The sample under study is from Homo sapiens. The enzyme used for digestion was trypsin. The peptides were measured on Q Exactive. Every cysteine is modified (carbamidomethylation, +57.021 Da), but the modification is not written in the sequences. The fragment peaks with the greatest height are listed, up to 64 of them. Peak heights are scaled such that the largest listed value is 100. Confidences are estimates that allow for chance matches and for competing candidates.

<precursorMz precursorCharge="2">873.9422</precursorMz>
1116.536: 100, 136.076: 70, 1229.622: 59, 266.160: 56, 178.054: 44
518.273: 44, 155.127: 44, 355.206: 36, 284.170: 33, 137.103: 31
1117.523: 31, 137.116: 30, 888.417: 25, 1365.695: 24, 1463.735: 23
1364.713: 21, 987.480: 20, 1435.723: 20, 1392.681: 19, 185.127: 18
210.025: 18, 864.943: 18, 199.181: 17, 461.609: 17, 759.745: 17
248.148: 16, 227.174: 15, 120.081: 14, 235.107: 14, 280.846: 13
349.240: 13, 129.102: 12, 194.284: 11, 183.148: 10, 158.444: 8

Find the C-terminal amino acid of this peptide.
Lysine [K].

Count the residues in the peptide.
A total of 15 residues.

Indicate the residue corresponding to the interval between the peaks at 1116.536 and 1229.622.
They sit 113.086 apart, and that matches leucine or isoleucine (L/I) (residue mass 113.084).

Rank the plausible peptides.
R(+10)FGFPEGSVELYAEK(+8)
Chance of being right: 99%
Close rivals: n/a

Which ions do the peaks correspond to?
[(120.081, "immonium F"), (136.076, "immonium Y"), (137.116, "y1-18"), (155.127, "y1"), (235.107, "int. YA"), (266.160, "y2-18"), (284.170, "y2"), (355.206, "y3"), (518.273, "b4"), (864.943, "parent-18^2"), (888.417, "b8"), (987.480, "b9"), (1116.536, "b10"), (1229.622, "b11"), (1392.681, "b12"), (1435.723, "a13"), (1463.735, "b13")]

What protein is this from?
Small ribosomal subunit protein uS3 (RPS3, P23396), residues 76 to 90.

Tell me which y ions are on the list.
y1, y2 and y3.

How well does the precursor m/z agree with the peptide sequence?
A theoretical m/z of 873.9445 puts the error at -2.6 ppm.

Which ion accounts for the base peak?
m/z 1116.536 = b10; the first 10 residues (RFGFPEGSVE), charge 1+.